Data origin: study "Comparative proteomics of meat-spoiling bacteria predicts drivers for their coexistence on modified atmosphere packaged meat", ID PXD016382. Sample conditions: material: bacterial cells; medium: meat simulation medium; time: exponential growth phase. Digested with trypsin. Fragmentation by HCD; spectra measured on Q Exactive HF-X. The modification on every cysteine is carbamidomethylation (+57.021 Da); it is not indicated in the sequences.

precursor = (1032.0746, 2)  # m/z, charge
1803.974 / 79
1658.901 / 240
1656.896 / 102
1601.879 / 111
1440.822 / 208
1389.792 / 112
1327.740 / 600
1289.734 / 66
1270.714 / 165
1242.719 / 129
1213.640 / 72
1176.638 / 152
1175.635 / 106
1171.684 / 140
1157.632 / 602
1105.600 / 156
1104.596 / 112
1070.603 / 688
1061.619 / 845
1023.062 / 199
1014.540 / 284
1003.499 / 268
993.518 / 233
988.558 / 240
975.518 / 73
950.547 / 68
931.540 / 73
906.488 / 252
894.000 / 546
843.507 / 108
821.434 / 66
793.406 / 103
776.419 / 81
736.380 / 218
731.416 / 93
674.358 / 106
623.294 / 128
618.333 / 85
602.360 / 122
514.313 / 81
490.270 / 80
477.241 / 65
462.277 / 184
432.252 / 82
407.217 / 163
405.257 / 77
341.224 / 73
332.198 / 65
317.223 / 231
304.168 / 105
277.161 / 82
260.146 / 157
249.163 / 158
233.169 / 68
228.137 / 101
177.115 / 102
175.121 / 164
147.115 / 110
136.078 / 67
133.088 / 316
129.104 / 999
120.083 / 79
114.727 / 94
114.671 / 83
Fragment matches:
147.115	y1+ +K
317.223	y3+ +GI
432.252	y4+ +D
602.360	y6+ +GL
843.507	y8+ +LQ
1171.684	y12+
1242.719	y13+ +A
1389.792	y14+ +F
1601.879	y16+ +PD
1658.901	y17+ +G
894.000	y18++ +K
950.547	y19++ +L
277.161	b2+ +YL
405.257	b3+ +K
462.277	b4+ +G
674.358	b6+ +PD
821.434	b7+ +F
993.518	b9+ +AT
129.104	y1-H2O+
249.163	a2+
1023.062	p-H2O++
228.137	int. GGI
341.224	int. GGIL
120.083	imm(F)
136.078	imm(Y)
Rank 1: YLKGPDFATGGILQGLDGIK [confident, 99%]
Modifications: none | Elemental formula: C95H151N23O28 | Mass error: +12.0 ppm | Taxon: Carnobacterium divergens | Observed mass: 2062.135 Da | Stretches of unproven order: P5-D6, G10-I12, L13-Q14, G15-L16, G18-I19